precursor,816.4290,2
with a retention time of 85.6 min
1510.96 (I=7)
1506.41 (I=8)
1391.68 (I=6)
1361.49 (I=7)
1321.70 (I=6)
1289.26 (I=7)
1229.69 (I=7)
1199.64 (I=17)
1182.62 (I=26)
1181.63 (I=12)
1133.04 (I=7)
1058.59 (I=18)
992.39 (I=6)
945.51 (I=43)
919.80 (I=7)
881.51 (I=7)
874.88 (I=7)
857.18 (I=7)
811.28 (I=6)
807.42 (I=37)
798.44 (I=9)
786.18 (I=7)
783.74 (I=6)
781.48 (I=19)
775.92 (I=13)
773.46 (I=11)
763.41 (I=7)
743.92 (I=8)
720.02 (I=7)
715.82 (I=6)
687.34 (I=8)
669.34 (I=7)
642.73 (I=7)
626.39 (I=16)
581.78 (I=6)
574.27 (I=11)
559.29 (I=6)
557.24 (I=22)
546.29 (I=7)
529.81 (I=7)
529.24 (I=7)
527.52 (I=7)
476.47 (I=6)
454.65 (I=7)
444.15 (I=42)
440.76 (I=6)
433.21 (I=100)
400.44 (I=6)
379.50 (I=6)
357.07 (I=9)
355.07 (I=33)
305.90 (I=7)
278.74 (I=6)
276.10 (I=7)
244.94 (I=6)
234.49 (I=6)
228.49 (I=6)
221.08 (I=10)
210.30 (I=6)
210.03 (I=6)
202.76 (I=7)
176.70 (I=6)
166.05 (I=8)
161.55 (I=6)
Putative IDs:
1. QM(ox)QGLIGDVKIPGLM(ox), probability 0.95
Modified residues: oxidation on M2 and oxidation on M15; Formula: C70H122N18O22S2; Calculated monoisotopic mass: 1630.8423 Da; Backbone bonds with an ion: 7 of 14; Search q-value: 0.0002; Taxon: Dehalococcoides mccartyi; Precursor neutral mass: 1630.843 Da
Assignments: 166.05 -> y1 | 276.10 -> b2 | 433.21 -> y4 | 444.15 -> b4-NH3 | 546.29 -> y5 | 557.24 -> b5-NH3 | 574.27 -> b5 | 669.34 -> b6-H2O | 687.34 -> b6 | 773.46 -> y7 | 807.42 -> precursor-H2O 2+ | 881.51 -> y9-CH4SO | 945.51 -> y9 | 1058.59 -> y10 | 1181.63 -> b11-H2O | 1182.62 -> b11-NH3 | 1199.64 -> b11

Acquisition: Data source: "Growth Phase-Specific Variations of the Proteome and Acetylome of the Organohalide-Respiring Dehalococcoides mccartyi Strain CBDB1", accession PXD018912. This sample is of Dehalococcoides mccartyi CBDB1 origin. Recorded for this sample: strain: CBDB1; material: cells; medium: carbonate-buffered synthetic medium with acetate, hydrogen and 1,2,3-trichlorobenzene. Digest: trypsin.